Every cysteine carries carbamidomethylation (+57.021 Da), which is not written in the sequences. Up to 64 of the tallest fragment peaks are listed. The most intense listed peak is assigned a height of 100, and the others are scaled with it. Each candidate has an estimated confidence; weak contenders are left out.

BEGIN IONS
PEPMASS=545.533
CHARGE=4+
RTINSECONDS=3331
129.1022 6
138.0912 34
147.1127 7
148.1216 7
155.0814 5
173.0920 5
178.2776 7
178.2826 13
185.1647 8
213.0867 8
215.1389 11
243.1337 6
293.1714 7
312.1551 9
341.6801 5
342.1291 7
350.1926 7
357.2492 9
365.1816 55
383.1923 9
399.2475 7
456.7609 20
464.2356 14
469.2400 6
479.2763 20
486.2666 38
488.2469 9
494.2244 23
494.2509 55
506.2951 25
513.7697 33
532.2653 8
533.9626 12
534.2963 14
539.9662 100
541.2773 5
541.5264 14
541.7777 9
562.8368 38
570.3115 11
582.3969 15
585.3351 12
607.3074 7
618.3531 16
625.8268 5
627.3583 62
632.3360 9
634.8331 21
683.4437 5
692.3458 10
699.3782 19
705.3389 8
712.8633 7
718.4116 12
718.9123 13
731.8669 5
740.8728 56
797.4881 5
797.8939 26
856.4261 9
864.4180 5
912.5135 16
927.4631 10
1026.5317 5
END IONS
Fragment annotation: [(632.34, "y6"), (856.43, "y8 +SH"), (927.46, "y9 +A"), (464.24, "y9²⁺"), (1026.53, "y10 +V"), (513.77, "y10²⁺"), (570.31, "y11²⁺ +I"), (634.83, "y12²⁺ +E"), (692.35, "y13²⁺ +D"), (740.87, "y14²⁺ +P"), (494.25, "y14³⁺"), (797.89, "y15²⁺ +N"), (532.27, "y15³⁺"), (486.27, "b5"), (585.34, "b6 +V"), (293.17, "b6²⁺"), (699.38, "b7 +N"), (350.19, "b7²⁺"), (625.83, "y12-H2O²⁺"), (731.87, "y14-H2O²⁺"), (469.24, "b5-NH3"), (341.68, "b7-NH3²⁺"), (541.28, "precursor-NH3⁴⁺"), (342.13, "internal PDE"), (541.53, "precursor-NH3⁴⁺ iso1"), (541.78, "precursor-NH3⁴⁺ iso2")]
Rank 1: SKGNVVNPDEIVASHGADTLR (prob. 0.99)
Chemical formula: C91H151N29O33
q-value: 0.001
Protein match: Leucine--tRNA ligase (leuS, P36430)
Protein positions: 580-600
Taxon: Bacillus subtilis
Neutral mass: 2178.103 Da
Residues whose order the peaks leave open: S1-V5, S14-H15, G16-R21

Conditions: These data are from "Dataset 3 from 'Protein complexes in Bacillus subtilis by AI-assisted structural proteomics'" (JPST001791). Sample from Bacillus subtilis subsp. subtilis str. 168. The sample: strain: 168; material: cells, soluble proteome; treatment: in-cell crosslinking with DSSO; extract: crosslinked peptides enriched by cation exchange and size exclusion chromatography. Enzymatic digestion was performed using trypsin. Instrument: Orbitrap Fusion Lumos.